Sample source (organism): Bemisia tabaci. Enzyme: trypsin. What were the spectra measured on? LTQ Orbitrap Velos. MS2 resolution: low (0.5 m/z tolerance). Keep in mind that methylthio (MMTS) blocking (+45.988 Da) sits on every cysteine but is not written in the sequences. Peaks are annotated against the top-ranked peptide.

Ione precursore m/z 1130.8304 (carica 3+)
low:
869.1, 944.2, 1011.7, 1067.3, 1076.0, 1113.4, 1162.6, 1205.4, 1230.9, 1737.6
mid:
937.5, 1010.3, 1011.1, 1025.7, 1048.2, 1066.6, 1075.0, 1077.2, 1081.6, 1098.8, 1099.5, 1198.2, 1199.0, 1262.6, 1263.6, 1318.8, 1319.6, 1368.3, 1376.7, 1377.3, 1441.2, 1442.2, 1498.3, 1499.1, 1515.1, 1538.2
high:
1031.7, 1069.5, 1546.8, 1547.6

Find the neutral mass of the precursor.
3389.469 Da, obtained as 3 × (m/z − 1.00728).

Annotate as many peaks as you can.
mz,ion
1077.2,y9
1205.4,y11
869.1,y16^2+
937.5,y17^2+
1011.1,y18^2+
1075.0,y19^2+
1198.2,y21^2+
1262.6,y22^2+
1376.7,y24^2+
1498.3,y26^2+
1546.8,y27^2+
1031.7,y27^3+
1069.5,y28^3+
1441.2,y25^2+ or b26^2+

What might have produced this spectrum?
ANLPNEDLEFVQFHPTGIYGAGCLM(+15.99)TEGCR
How sure: 99%

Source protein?
Succinate dehydrogenase [ubiquinone] flavoprotein subunit, mitochondrial (BEMITA_LOCUS4315, A0A9P0A647), residues 329 to 358 (not unique: other genes encoding it, 1).

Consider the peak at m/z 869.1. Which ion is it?
m/z 869.1 is assigned as y16^2+, that is, the last 16 residues (PTGIYGAGCLMTEGCR), charge 2+.

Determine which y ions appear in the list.
y9, y11, y16, y17, y18, y19, y21, y22, y24, y26, y27 and y28.